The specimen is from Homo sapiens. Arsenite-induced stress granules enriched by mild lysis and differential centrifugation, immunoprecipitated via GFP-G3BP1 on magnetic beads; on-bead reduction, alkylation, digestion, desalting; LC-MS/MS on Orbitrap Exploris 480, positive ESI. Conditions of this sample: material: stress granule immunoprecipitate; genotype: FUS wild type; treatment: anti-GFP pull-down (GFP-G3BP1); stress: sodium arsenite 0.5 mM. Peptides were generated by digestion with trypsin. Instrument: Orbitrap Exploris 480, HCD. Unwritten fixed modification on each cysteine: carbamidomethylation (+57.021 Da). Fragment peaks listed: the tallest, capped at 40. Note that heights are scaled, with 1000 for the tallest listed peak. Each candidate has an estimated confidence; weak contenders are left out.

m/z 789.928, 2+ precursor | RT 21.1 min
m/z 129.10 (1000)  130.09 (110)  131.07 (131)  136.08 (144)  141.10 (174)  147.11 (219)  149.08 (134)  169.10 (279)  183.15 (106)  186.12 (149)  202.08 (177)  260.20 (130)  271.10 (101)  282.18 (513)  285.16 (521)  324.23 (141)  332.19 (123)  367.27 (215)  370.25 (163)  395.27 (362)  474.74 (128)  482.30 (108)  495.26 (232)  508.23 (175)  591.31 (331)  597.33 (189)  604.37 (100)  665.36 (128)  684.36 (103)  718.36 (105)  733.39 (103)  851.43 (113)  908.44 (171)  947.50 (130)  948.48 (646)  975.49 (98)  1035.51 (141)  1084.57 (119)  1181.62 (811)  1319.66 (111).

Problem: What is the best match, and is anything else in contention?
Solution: IGNLPHEVDKSELK (confidence 99%)

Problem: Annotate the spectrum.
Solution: 147.11 (y1 +K), 260.20 (y2 +L), 604.37 (y5 +KSE), 947.50 (y8 +EVD), 1084.57 (y9 +H), 1181.62 (y10 +P), 591.31 (y10^2), 733.39 (y13^2 +GNL), 285.16 (b3 +IGN), 975.49 (b9), 1319.66 (b12 +KSE), 129.10 (y1-H2O), 130.09 (y1-NH3)

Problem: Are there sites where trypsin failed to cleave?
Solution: Cleavage was missed after K10, for a total of 1.